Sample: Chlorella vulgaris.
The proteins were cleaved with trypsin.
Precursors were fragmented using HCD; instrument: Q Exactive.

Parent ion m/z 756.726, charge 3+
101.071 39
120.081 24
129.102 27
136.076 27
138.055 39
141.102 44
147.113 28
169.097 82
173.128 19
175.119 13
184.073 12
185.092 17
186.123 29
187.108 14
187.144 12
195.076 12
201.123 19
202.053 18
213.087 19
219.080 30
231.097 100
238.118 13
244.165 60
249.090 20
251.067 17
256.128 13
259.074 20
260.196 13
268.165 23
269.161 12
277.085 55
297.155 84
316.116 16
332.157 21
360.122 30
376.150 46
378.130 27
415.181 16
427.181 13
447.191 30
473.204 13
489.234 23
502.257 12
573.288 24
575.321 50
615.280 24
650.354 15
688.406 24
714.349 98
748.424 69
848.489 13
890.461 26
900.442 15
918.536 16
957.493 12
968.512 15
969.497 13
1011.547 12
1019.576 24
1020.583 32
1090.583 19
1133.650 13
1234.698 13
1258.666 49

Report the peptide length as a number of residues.
22 residues in total.

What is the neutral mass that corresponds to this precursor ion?
Multiplying (m/z − 1.00728) by 3 gives a neutral mass of 2267.156 Da.

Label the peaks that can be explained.
y1 +K = 147.113 | y2 +P = 244.165 | y5 +PAY = 575.321 | y6 +L = 688.406 | y8 +SD = 890.461 | y10 +SL = 1090.583 | y12 +PA = 1258.666 | b2 +AM(ox) = 219.080 | b4 +LD = 447.191 | b6 +PA = 615.280 | b7 +V = 714.349 | y1-H2O = 129.102 | b3-CH4SO = 268.165 | b7-CH4SO = 650.354 | int(PAS-H2O) = 238.118 | int(PAS) = 256.128 | int(PAQ) = 297.155 | int(PAY) = 332.157 | int(M(ox)LDP) = 473.204 | immonium Q = 101.071 | immonium Y = 136.076

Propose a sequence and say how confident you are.
AM(ox)LDPAVPAQPASLSDLPAYPK
Reliability: 99%

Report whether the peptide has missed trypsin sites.
Missed sites: 0.

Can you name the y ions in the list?
y1, y2, y5, y6, y8, y10 and y12.